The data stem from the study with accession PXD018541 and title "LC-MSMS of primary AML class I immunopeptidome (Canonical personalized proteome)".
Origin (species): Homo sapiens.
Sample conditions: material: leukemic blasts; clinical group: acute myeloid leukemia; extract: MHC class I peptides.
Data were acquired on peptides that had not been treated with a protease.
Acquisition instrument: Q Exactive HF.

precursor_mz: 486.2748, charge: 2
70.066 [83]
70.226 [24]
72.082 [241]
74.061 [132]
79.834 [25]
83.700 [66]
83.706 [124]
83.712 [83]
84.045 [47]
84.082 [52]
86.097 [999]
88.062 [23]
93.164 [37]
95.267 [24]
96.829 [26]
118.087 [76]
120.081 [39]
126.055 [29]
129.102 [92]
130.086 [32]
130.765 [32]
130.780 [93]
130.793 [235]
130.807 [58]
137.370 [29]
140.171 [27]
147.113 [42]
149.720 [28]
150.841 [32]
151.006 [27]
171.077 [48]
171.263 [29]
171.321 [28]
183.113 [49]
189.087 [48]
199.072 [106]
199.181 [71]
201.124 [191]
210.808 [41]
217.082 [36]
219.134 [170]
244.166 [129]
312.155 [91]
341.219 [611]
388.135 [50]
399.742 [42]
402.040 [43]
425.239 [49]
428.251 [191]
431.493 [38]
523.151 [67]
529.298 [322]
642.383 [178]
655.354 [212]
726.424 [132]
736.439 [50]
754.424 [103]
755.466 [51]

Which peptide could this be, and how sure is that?
ESLLTSPPK (prob. 0.99)

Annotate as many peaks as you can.
y1 +K at 147.11; y2 +P at 244.17; y3 +P at 341.22; y4 +S at 428.25; y5 +T at 529.30; y6 +L at 642.38; y7 +L at 755.47; b2 +ES at 217.08; y1-H2O at 129.10; y1-NH3 at 130.09; b2-H2O at 199.07; b3-H2O at 312.16; b4-H2O at 425.24; a2 at 189.09; int. SL-H2O at 183.11; int. SL at 201.12; Imm-P at 70.07; Imm-T at 74.06; Imm-E-H2O at 84.05; Imm-K-NH3 at 84.08; Imm-L/I at 86.10